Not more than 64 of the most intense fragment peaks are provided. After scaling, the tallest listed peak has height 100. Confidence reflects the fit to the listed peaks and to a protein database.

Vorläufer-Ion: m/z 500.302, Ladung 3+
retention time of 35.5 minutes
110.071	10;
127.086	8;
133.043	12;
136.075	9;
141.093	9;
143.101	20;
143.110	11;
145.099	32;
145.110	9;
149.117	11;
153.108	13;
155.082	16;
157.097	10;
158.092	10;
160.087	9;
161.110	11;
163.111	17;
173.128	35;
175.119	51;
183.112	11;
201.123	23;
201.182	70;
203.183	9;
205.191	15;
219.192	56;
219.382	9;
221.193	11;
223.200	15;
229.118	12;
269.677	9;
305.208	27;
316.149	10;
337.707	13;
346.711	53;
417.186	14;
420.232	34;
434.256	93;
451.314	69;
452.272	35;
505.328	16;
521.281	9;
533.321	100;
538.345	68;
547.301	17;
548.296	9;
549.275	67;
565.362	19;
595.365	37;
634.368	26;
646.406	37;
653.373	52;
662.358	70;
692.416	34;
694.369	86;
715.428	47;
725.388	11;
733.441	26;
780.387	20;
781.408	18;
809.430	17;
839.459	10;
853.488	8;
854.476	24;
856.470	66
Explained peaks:
m/z 451.314: y1
m/z 538.345: y2
m/z 269.677: y2 2+
m/z 653.373: y3
m/z 853.488: y5
m/z 434.256: b1
m/z 533.321: b2
m/z 646.406: b3
m/z 733.441: b4
m/z 715.428: b4-H2O
m/z 505.328: a2
m/z 316.149: internal SLD
Best match: [+304.2054]-EVLSLDSK[+304.2054]
Certainty: 0.99
Modified residues: an iTRAQ 8-plex tag on the N-terminus and an iTRAQ 8-plex tag on K8
Elemental formula: C52[13C]14H115N15[15N]2O21
Cleavages seen: 7 of 7
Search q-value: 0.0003
From protein: glutamine--fructose-6-phosphate transaminase (isomerizing) (C7M84_025573, A0A423TXW9)
Position in protein: 490-497
Precursor neutral mass: 1497.884 Da

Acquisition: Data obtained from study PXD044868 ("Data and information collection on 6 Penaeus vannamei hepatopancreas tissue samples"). Species sampled: Penaeus vannamei. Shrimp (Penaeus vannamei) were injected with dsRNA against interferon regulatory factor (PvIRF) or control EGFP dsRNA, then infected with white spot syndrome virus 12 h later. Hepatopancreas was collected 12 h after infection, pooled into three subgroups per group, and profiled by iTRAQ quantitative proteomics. Conditions of this sample: material: hepatopancreas; treatment: white spot syndrome virus infection; time: 12 h post infection. Protease: trypsin. The measurements were made on Q Exactive HF.